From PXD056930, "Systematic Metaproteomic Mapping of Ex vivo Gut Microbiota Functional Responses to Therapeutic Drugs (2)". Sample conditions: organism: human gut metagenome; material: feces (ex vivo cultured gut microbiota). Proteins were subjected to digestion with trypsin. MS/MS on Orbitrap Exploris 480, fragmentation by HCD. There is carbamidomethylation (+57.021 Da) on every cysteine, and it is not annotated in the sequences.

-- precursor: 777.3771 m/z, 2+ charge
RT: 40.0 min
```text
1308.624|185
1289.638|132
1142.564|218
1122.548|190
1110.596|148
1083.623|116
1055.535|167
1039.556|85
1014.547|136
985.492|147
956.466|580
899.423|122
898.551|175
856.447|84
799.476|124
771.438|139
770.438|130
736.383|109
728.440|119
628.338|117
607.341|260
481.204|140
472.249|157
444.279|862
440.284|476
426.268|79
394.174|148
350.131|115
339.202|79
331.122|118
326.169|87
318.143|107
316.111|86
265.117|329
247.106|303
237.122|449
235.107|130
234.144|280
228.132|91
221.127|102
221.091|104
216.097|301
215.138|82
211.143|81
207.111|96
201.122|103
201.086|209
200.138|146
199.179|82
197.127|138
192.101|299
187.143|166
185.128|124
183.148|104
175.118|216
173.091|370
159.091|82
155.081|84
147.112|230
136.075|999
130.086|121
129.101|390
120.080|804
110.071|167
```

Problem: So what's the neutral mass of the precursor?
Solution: Subtract 1.00728 from the m/z and multiply the result by 2: 1552.740 Da.

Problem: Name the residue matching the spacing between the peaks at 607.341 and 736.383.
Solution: The gap equals 129.042 and corresponds to glutamate (E), which has a residue mass of 129.043.

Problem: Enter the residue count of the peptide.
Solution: Length: 13 residues.

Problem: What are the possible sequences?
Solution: YTFSVGYEYPLSK 99%

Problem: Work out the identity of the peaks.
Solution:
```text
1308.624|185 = ?
1289.638|132 = y11
1142.564|218 = y10
1122.548|190 = ?
1110.596|148 = ?
1083.623|116 = ?
1055.535|167 = y9
1039.556|85 = ?
1014.547|136 = ?
985.492|147 = ?
956.466|580 = y8
899.423|122 = ?
898.551|175 = ?
856.447|84 = ?
799.476|124 = ?
771.438|139 = ?
770.438|130 = ?
736.383|109 = y6
728.440|119 = ?
628.338|117 = ?
607.341|260 = y5
481.204|140 = b4-18
472.249|157 = ?
444.279|862 = y4
440.284|476 = ?
426.268|79 = y4-18
394.174|148 = b3-18
350.131|115 = internal-GYE
339.202|79 = ?
331.122|118 = ?
326.169|87 = ?
318.143|107 = ?
316.111|86 = ?
265.117|329 = b2
247.106|303 = b2-18
237.122|449 = a2
235.107|130 = internal-FS
234.144|280 = y2
228.132|91 = ?
221.127|102 = ?
221.091|104 = internal-GY
216.097|301 = ?
215.138|82 = ?
211.143|81 = internal-PL
207.111|96 = internal-FS-28
201.122|103 = internal-LS
201.086|209 = ?
200.138|146 = ?
199.179|82 = ?
197.127|138 = ?
192.101|299 = ?
187.143|166 = ?
185.128|124 = ?
183.148|104 = internal-PL-28
175.118|216 = ?
173.091|370 = ?
159.091|82 = ?
155.081|84 = ?
147.112|230 = y1
136.075|999 = imm Y
130.086|121 = y1-17
129.101|390 = y1-18
120.080|804 = imm F
110.071|167 = ?
```

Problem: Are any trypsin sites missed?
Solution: None were missed.

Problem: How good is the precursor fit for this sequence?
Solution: The error is -3.4 ppm relative to the theoretical m/z of 777.3798.

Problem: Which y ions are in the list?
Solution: y1, y2, y4, y5, y6, y8, y9, y10 and y11.